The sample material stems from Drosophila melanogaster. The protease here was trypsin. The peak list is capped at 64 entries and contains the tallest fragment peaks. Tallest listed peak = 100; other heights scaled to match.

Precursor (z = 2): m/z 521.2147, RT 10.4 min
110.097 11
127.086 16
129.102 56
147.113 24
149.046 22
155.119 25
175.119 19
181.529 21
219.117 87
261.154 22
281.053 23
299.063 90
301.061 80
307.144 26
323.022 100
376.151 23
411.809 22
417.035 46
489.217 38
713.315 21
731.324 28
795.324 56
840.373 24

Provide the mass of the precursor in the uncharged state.
Neutral mass: 1040.415 Da; formula: (m/z − 1.00728) × 2.

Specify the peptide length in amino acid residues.
Length: 8 residues.

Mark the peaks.
147.113: y1 | 261.154: y2 | 795.324: y6 | 376.151: b3 | 129.102: y1-H2O | 731.324: y6-CH4SO | 219.117: a2 | 489.217: precursor-CH4SO 2+

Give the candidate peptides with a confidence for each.
M[+15.9949]VEEM[+15.9949]ENK, 0.99

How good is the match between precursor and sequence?
Since the calculated m/z is 521.2150, the error works out to -0.6 ppm.

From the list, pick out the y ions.
y1, y2 and y6.